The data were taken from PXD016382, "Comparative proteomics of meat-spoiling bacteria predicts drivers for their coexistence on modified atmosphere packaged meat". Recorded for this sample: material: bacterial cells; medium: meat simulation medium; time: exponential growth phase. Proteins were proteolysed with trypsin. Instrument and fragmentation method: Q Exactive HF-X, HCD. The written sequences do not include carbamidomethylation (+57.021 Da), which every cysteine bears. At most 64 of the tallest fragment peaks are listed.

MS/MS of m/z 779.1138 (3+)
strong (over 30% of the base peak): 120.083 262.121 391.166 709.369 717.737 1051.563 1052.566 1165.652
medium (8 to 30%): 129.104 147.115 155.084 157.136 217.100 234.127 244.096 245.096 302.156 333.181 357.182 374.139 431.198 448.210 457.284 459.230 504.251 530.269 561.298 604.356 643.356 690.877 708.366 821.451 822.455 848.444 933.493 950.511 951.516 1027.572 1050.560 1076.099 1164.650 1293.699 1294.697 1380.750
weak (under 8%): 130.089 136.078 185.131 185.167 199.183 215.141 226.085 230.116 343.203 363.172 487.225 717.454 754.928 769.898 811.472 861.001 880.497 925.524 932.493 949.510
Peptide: AIPGFEVIKPQGAFYLFPNVK (99%)
PTMs: none | Theoretical neutral mass: 2334.2776 Da | Precursor error: +17.9 ppm | Matched intensity: 32% | Bonds covered: 11 of 20 | Observed mass: 2334.320 Da | Termini: one end was not made by the enzyme | Order not fixed by the main ion series: A1-I2, P3-F5, P10-A13, Y15-L16, P18-V20
Peak assignments: {"y_1+": 147.115, "y_4+": 457.284, "y_5+": 604.356, "y_7+": 880.497, "y_8+": 1027.572, "y_12+": 1380.750, "y_12++": 690.877, "y_13++": 754.928, "y_14++": 811.472, "y_15++": 861.001, "y_16++": 925.524, "y_19++": 1076.099, "y_19+++": 717.737, "b_2+": 185.131, "y_1-H2O+": 129.104, "y_1-NH3+": 130.089, "y_3-NH3+": 343.203, "a_2+": 157.136, "internal PGF": 302.156, "internal PGFE": 431.198, "internal PGFEV": 530.269, "internal PGFEVI": 643.356, "F immonium": 120.083, "Y immonium": 136.078}